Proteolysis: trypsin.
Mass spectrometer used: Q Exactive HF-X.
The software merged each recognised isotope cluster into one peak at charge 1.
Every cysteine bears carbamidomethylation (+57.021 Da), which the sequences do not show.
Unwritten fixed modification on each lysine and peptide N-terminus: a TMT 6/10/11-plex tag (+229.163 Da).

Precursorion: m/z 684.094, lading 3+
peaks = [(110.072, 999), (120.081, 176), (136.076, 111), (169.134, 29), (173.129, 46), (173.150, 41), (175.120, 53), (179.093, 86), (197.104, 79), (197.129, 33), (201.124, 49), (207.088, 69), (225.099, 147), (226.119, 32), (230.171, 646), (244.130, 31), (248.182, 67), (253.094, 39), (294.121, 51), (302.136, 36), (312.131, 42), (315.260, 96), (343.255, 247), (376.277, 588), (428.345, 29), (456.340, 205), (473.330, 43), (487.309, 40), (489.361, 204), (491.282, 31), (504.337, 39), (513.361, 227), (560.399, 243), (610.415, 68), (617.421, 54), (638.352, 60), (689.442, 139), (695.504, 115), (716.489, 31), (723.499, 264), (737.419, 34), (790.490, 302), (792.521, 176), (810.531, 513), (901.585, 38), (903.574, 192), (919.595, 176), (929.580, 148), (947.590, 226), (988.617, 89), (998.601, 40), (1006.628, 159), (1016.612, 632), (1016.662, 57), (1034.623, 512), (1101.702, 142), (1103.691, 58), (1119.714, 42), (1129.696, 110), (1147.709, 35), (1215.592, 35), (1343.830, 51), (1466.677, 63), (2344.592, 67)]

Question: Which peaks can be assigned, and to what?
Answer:
110.072: immonium H
173.129: int(LS-CO)
197.104: int(SH-CO)
201.124: int(LS)
207.088: int(SH-H2O)
225.099: int(SH)
230.171: cleaved tag
294.121: int(SHS-H2O)
302.136: int(TEA)
312.131: int(SHS)
315.260: a1
343.255: b1
376.277: y1
428.345: a2
456.340: b2
489.361: y2
513.361: b3
560.399: y3
610.415: b4
689.442: y4
695.504: a5
723.499: b5
790.490: y5
792.521: b6-H2O
810.531: b6
903.574: y6
919.595: a7
929.580: b7-H2O
947.590: b7
1006.628: a8
1016.612: b8-H2O
1016.662: y7
1034.623: b8
1103.691: y8
1119.714: a9
1129.696: b9-H2O
1147.709: b9
1343.830: b11-H2O

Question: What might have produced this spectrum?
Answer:
  LIGPLSHSILTEAIK | 0.99

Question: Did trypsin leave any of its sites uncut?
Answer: Missed cleavages: none.

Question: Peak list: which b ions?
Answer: b1, b2, b3, b4, b5, b6, b7, b8 and b9.

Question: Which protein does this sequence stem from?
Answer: Ribonucleases P/MRP protein subunit POP1 (POP1, Q99575), residues 434 to 448.

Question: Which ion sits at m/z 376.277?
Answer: m/z 376.277 represents y1, namely the last residue (K), charge 1+.